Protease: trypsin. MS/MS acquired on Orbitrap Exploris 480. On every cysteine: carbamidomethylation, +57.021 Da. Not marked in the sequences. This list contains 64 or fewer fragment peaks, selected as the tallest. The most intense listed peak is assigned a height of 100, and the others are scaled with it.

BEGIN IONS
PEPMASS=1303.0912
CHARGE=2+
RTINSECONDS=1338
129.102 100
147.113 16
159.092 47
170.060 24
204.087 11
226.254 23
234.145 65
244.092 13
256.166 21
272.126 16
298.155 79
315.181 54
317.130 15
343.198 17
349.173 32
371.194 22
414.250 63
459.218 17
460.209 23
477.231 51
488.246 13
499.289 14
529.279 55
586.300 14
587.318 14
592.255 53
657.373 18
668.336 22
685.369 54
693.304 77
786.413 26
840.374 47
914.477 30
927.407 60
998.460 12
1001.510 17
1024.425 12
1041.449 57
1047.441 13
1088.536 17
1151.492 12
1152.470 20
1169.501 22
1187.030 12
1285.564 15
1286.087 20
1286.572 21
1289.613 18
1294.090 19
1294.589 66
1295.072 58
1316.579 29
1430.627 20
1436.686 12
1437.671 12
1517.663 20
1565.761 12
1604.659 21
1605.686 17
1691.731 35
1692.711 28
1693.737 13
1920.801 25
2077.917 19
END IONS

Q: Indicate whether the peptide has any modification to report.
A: No, nothing to report.

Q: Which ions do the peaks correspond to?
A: 147.113 (y1+ +K), 234.145 (y2+ +S), 349.173 (y3+ +D), 477.231 (y4+ +Q), 592.255 (y5+ +D), 693.304 (y6+ +T), 840.374 (y7+ +F), 927.407 (y8+ +S), 1041.449 (y9+ +N), 1169.501 (y10+ +Q), 1316.579 (y11+ +F), 1430.627 (y12+ +N), 1517.663 (y13+ +S), 1691.731 (y15+ +SS), 1920.801 (y17+ +TQ), 315.181 (b2+ +WK), 414.250 (b3+ +V), 529.279 (b4+ +D), 586.300 (b5+ +G), 685.369 (b6+ +V), 786.413 (b7+ +T), 914.477 (b8+ +Q), 1001.510 (b9+ +S), 1088.536 (b10+ +S), 1289.613 (b12+ +SN), 1436.686 (b13+ +F), 129.102 (y1-H2O+), 459.218 (y4-H2O+), 460.209 (y4-NH3+), 1024.425 (y9-NH3+), 1151.492 (y10-H2O+), 1152.470 (y10-NH3+), 298.155 (b2-NH3+), 668.336 (b6-NH3+), 998.460 (b18-H2O++), 657.373 (a6+), 1294.090 (p-H2O++), 1294.589 (p-NH3++), 244.092 (internal DQ), 272.126 (internal VDG), 343.198 (internal KVD), 371.194 (internal VDGV), 159.092 (Imm-W)

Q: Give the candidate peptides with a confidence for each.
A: WKVDGVTQSSSNFQNSFTDQDSK
Match confidence: 0.99
Other possibilities: nothing close

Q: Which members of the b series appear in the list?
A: b2, b3, b4, b5, b6, b7, b8, b9, b10, b12 and b13.

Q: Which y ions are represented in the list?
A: y1, y2, y3, y4, y5, y6, y7, y8, y9, y10, y11, y12, y13, y15 and y17.

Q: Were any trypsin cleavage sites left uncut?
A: Missed after K2; count 1.

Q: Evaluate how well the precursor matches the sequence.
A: Calculation gives m/z 1303.0937, hence an error of -1.9 ppm.